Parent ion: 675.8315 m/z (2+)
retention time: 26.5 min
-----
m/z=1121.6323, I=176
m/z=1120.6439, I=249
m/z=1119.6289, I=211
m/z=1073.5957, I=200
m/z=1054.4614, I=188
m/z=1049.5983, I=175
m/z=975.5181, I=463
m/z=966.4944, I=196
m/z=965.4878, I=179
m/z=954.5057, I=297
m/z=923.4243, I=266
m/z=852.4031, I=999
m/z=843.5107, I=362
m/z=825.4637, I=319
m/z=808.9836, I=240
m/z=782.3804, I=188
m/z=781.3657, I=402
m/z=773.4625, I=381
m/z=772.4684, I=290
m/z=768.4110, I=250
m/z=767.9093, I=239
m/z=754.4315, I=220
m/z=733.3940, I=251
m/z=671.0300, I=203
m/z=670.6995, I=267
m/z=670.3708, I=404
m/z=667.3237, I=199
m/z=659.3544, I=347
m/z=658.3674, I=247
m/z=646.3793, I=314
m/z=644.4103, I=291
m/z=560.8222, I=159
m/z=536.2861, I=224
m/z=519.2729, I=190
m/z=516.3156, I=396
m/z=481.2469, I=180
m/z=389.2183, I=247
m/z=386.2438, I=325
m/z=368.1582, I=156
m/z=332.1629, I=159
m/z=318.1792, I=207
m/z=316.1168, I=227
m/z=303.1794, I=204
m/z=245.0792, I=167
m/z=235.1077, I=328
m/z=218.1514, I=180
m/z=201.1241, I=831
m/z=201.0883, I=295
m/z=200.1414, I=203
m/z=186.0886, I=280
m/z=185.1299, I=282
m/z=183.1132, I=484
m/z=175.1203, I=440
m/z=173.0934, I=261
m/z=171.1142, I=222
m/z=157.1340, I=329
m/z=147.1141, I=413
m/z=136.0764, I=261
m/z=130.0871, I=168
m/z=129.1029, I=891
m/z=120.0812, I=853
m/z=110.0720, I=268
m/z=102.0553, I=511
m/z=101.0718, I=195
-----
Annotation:
* 102.06 = a1
* 120.08 = immonium F
* 129.10 = y1-H2O
* 130.09 = y1-NH3
* 147.11 = y1
* 173.09 = a2
* 201.09 = b2
* 318.18 = y3
* 368.16 = b4-H2O
* 389.22 = y4
* 481.25 = b5-H2O
* 536.29 = y5
* 667.32 = y6
* 781.37 = y7
* 852.40 = y8
* 965.49 = y9
* 966.49 = y9 M+1
Candidate: EAANIANMFAGNK
Est. probability: 99%
Calculated monoisotopic mass: 1349.6398 Da; Mass error: +6.4 ppm; Share of listed intensity explained: 33%; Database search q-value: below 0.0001; Residues whose order the peaks leave open: E1-A2, A3-N4, G11-N12
Another precursor seems to contribute: QRIINEAETEAQKIVER, 3+, precursor 676.37. Ions: y1 175.12, y4 516.32, y5 644.41, y6 772.47, b7 825.46, y7 843.51, b8 954.51, y9 1073.60

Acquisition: Biological source: Acididesulfobacillus acetoxydans. Conditions of this sample: strain: DSM 29876; material: cells; medium: anoxic basal medium with glycerol and yeast extract; time: mid-exponential phase; treatment: nitrate as electron acceptor (20 mM nitrate). For digestion, trypsin was used. The measurements used Orbitrap Exploris 480 as the mass spectrometer and HCD for fragmentation.